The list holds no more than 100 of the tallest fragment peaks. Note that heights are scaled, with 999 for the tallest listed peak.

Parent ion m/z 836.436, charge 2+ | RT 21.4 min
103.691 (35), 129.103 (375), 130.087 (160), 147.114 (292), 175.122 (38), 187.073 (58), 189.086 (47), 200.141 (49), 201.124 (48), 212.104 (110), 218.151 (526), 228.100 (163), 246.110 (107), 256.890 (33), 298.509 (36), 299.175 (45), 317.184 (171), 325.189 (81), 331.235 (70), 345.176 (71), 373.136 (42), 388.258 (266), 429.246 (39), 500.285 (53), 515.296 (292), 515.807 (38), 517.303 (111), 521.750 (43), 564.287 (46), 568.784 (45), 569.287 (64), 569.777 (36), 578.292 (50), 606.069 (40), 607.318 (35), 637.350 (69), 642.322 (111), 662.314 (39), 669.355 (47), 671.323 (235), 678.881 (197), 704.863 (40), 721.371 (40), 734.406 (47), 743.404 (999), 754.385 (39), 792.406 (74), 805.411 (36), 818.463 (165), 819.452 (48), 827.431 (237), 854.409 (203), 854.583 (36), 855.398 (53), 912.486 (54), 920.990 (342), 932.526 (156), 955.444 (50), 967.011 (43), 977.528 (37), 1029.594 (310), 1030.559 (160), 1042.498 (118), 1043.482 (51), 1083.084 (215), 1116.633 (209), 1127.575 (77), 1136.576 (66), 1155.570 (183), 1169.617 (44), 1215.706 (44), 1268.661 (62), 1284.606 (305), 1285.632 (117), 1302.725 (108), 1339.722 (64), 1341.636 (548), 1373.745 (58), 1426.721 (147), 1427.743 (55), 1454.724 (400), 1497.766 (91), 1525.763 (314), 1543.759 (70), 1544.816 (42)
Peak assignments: 147.11: y1 +K | 218.15: y2 +A | 331.24: y3 +L | 388.26: y4 +G | 517.30: y5 +E | 818.46: y8 +TSL | 1030.56: y10 +PD | 678.88: y13^2+ +GIR | 743.40: y14^2+ +E | 187.07: b2 +AD | 373.14: b4 +EG | 642.32: b6 +IR | 854.41: b8 +PD | 955.44: b9 +T | 1042.50: b10 +S | 521.75: b10^2+ | 1155.57: b11 +L | 578.29: b11^2+ | 1284.61: b12 +E | 1341.64: b13 +G | 671.32: b13^2+ | 1454.72: b14 +L | 1525.76: b15 +A | 129.10: y1-H2O | 130.09: y1-NH3 | 200.14: y2-H2O | 201.12: y2-NH3 | 1169.62: y11-NH3 | 1339.72: y13-NH3 | 734.41: y14-H2O^2+ | 792.41: y15-NH3^2+ | 721.37: b7-H2O | 569.29: b11-H2O^2+ | 569.78: b11-NH3^2+ | 662.31: b13-H2O^2+ | 754.39: b15-H2O^2+ | 1127.58: a11 | 1426.72: a14 | 1497.77: a15 | 827.43: p-H2O^2+ | 189.09: internal TS
Proposed peptide: ADEGIRPDTSLEGLAK
Confidence: very strong, 99%
Mods: none
Formula: C70H118N20O27
Calculated monoisotopic mass: 1670.8475 Da
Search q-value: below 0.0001
Observed mass: 1670.857 Da

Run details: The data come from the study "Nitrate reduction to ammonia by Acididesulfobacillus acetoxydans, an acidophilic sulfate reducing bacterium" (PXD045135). The analysed material came from Acididesulfobacillus acetoxydans. Sample conditions: strain: DSM 29876; material: cells; medium: anoxic basal medium with glycerol and yeast extract; time: mid-exponential phase; treatment: nitrate as electron acceptor (20 mM nitrate). Digested with trypsin. Note that the data were acquired on Orbitrap Exploris 480 with HCD fragmentation.